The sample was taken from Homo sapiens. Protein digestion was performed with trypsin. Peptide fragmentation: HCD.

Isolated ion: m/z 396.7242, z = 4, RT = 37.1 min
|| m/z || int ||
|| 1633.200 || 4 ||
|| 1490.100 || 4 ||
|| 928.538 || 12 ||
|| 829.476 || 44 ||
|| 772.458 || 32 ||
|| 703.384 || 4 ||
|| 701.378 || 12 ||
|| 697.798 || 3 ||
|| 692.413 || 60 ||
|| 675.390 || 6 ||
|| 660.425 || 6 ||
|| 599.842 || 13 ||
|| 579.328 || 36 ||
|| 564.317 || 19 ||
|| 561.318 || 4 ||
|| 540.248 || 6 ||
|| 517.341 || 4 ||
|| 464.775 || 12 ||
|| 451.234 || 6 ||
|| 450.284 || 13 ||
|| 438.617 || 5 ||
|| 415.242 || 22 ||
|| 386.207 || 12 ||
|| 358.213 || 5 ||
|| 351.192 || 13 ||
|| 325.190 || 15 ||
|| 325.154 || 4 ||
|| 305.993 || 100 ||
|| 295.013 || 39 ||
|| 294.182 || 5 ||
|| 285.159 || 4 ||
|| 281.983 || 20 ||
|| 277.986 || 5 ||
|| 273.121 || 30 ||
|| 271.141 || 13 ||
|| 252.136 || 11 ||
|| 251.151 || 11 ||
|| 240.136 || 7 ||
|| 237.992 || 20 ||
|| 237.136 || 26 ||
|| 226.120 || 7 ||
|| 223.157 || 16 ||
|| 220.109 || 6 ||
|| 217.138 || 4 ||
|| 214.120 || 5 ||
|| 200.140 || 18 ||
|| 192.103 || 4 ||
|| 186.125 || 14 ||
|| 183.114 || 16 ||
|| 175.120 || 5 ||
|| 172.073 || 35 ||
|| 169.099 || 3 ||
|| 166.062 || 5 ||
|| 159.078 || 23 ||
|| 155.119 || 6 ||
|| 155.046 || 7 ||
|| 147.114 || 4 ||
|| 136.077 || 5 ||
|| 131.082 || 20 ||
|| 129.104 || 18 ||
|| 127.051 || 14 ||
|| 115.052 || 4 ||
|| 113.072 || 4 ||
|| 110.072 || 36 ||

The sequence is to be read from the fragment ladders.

Charge 4+ and m/z 396.7242 put the neutral mass of the precursor at 1582.868 Da.

y series from the C-terminal end, starting value H2O + H+ (19.018):
y1 147.114: +128.096 = K
y2 294.182: +147.068 = F
y3 450.284: +156.102 = R
y4 579.328: +129.044 = E
y5 692.413: +113.085 = L/I
y6 829.476: +137.063 = H
y7 928.538: +99.062 = V
What is left from the last y ion to MH+: 655.34 = an unread stretch

Take a proton (1.007) as the start and read the b series from the N-terminus:
b2 159.078: +158.071 = a gap that may be A + S, or G + T (this step gives no order)
b3 273.121: +114.043 = N
b4 386.207: +113.086 = L/I

The complement of y 928.538 lies 270.14 from b 386.207: a gap that may be N + R (this step gives no order)

Together the steps give [158.071 Da]NL[270.14 Da]VHLERFK, with each open stretch written as its mass. L stands for leucine or isoleucine, which have the same mass.

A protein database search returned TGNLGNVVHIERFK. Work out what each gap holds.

158.071 Da is TG, whose residues add up to 158.069.
270.14 Da is GNV, whose residues add up to 270.133.
The peptide's calculated mass is 1582.858 Da.

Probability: 0.99
Peak annotations:
ion	m/z
imm. H	110.072
y1-H2O	129.104
a2	131.082
y1	147.114
b2	159.078
internal GNV	271.141
b3	273.121
internal GNL	285.159
y2	294.182
a4	358.213
b4	386.207
y6(2+)	415.242
y3	450.284
y7(2+)	464.775
b6-NH3	540.248
y4-H2O	561.318
y4	579.328
y10(2+)	599.842
y5-NH3	675.390
y5	692.413
y6	829.476
y7	928.538